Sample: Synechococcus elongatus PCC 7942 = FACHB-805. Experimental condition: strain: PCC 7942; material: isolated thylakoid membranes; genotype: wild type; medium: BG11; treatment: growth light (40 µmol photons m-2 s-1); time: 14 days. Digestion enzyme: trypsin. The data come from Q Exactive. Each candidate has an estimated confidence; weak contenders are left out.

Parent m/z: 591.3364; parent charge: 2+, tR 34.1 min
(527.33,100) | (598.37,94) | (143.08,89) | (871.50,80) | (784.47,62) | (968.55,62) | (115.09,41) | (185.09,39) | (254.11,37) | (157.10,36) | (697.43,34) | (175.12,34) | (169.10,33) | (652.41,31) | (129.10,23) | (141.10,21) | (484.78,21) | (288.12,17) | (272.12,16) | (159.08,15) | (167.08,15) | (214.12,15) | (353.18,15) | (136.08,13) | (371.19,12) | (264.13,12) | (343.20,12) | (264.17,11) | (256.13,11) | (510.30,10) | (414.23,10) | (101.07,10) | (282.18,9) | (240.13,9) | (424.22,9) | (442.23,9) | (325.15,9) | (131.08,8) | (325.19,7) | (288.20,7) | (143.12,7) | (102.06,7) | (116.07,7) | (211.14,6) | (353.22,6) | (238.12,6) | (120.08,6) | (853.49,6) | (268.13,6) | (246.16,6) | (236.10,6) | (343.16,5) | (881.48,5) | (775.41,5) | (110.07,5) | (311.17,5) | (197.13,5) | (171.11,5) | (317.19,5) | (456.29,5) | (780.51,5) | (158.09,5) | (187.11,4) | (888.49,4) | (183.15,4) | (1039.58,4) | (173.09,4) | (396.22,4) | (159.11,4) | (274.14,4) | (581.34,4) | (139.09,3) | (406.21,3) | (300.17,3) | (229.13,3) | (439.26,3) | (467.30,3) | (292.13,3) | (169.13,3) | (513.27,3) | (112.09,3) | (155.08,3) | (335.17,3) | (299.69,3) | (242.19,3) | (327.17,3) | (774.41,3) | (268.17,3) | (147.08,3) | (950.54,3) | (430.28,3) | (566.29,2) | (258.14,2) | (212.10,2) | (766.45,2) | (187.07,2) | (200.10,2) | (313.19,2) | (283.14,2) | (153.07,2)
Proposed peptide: AAAPSSVAPLAAR (confidence 0.99)
PTMs: none | Precursor error: +1.5 ppm | Matched intensity: 75% | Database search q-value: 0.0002 | From protein: Uncharacterized protein (Synpcc7942_2469, Q31KC0)
Peak identities: 175.12 y1+ | 246.16 y2+ | 317.19 y3+ | 430.28 y4+ | 527.33 y5+ | 598.37 y6+ | 299.69 y6++ | 697.43 y7+ | 784.47 y8+ | 871.50 y9+ | 968.55 y10+ | 484.78 y10++ | 1039.58 y11+ | 143.08 b2+ | 214.12 b3+ | 311.17 b4+ | 158.09 y1-NH3+ | 229.13 y2-NH3+ | 300.17 y3-NH3+ | 510.30 y5-NH3+ | 581.34 y6-NH3+ | 766.45 y8-H2O+ | 853.49 y9-H2O+ | 950.54 y10-H2O+ | 566.29 b7-H2O+ | 115.09 a2+ | 141.10 int. AP-CO | 143.12 int. VA-CO | 157.10 int. PS-CO | 159.11 int. SV-CO | 167.08 int. PS-H2O | 169.10 int. AP | 171.11 int. VA | 183.15 int. PL-CO | 185.09 int. PS | 187.11 int. SV | 211.14 int. PL | 238.12 int. APS-H2O | 240.13 int. AAP | 254.11 int. PSS-H2O | 256.13 int. APS | 258.14 int. SVA | 268.17 int. VAP | 272.12 int. PSS | 274.14 int. SSV | 282.18 int. APL | 327.17 int. AAPS | 343.16 int. APSS | 353.22 int. APLA | 371.19 int. PSSV | 442.23 int. PSSVA | 112.09 imm R-NH3
Another precursor seems to contribute: SAELKPVPLAR, 2+, precursor 590.86. Ions: 159.08 b2+ | 288.12 b3+ | 456.29 y4+ | 652.41 y6+ | 780.51 y7+